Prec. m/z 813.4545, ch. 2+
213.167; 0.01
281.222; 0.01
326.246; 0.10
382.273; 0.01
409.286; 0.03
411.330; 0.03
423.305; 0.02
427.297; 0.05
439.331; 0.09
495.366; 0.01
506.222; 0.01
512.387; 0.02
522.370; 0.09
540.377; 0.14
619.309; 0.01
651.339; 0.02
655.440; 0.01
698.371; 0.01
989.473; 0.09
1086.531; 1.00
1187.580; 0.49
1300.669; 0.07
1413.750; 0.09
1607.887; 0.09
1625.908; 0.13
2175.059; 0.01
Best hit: VLLITPPC[Carbamidomethyl]IIDSER (very high)
PTMs: carbamidomethylation on C8; Elemental formula: C72H124N18O22S; Theoretical neutral mass: 1624.8858 Da; Mass error: +5.3 ppm; Share of listed intensity explained: 88%; Bond coverage: 7 of 13; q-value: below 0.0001; From protein: Isoamyl acetate-hydrolyzing esterase 1 (AM587_10006427, W2MNL8); Position in protein: 126-139; Taxon: Phytophthora nicotianae; Observed mass: 1624.894 Da; Residues whose order the peaks leave open: V1-L2, P7-I9, D11-R14
Peak labels: b3 at 326.246 | b4 at 439.331 | y4 at 506.222 | a5 at 512.387 | b5-H2O at 522.370 | b5 at 540.377 | y5 at 619.309 | y12-H2O(2+) at 698.371 | y8 at 989.473 | y9 at 1086.531 | y10 at 1187.580 | y11 at 1300.669 | y12 at 1413.750 | parent at 1625.908

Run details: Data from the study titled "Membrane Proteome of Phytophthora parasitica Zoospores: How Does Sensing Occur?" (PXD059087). Species: Phytophthora nicotianae. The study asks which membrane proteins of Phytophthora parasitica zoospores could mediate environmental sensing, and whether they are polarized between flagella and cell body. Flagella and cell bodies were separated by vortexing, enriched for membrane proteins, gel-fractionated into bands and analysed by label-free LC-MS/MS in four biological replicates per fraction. Conditions of this sample: material: zoospore flagella membrane fraction; time: zoospore stage; medium: V8 liquid medium, then 2% water agar for 7 days, zoospores released in water; extract: membrane-enriched (Mem-PER), SDS-PAGE gel band in-gel tryptic digest. Cleavage enzyme: trypsin. Spectra from timsTOF Pro.